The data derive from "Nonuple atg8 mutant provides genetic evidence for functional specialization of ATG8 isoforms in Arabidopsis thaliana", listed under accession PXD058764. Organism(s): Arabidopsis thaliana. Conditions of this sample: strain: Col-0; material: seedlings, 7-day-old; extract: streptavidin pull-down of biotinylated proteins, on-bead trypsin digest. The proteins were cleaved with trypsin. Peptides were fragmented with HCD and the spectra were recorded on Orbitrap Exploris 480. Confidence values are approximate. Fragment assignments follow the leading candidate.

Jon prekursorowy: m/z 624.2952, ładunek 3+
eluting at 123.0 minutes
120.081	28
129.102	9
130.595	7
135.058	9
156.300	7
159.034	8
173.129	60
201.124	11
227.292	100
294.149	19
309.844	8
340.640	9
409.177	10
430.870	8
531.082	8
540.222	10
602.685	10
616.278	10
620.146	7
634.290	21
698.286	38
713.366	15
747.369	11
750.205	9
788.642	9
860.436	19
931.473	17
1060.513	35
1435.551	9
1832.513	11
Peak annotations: 120.08 [imm. F], 129.10 [y1-18], 173.13 [a2], 201.12 [b2], 294.15 [y2], 340.64 [y6-18^2+], 409.18 [y3], 540.22 [y4], 634.29 [y6-64], 698.29 [y6], 713.37 [b6], 860.44 [b7], 931.47 [b8], 1060.51 [b9]
Shortlist:
* SLLDHFFAELGTMDM[Oxidation]K - secure, 99%
PTMs: oxidation on M15 | Chemical formula: C83H127N19O26S2 | Calculated mass: 1869.8641 Da | Observed mass: 1869.864 Da